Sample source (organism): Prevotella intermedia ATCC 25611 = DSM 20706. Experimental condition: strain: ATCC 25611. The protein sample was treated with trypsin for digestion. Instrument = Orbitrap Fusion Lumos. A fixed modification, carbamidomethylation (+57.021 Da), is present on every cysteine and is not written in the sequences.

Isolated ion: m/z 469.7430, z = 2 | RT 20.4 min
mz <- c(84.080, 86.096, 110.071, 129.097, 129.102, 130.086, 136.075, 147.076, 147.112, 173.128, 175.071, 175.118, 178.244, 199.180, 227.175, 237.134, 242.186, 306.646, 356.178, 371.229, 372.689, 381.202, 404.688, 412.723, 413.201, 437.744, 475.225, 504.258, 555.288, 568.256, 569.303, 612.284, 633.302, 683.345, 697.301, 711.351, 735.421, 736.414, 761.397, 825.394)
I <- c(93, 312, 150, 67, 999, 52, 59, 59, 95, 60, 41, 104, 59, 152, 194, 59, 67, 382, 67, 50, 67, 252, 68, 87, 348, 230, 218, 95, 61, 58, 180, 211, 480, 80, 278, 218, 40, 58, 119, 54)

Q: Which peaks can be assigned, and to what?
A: 84.080 = imm(K-NH3), 86.096 = imm(L/I), 175.118 = y1, 242.186 = b2, 371.229 = b3, 381.202 = y6-CH4SO++, 404.688 = y6-NH3++, 413.201 = y6++, 437.744 = prec-CH4SO++, 504.258 = y4-CH4SO, 568.256 = y4, 633.302 = y5-CH4SO, 697.301 = y5, 761.397 = y6-CH4SO, 825.394 = y6

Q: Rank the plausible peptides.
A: IKEM[Oxidation]VM[Oxidation]R [almost certain]

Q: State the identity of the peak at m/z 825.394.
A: The peak at m/z 825.394 belongs to y6, i.e. the last 6 residues (KEMVMR), charge 1+.

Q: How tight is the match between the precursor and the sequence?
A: Calc. m/z 469.7435, error -1.1 ppm.

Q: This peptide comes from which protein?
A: BAX inhibitor (BI)-1/YccA family protein (CUC04_06215, A0A2G9IGX8), residues 195 to 201; it is shared, with other genes numbering 10.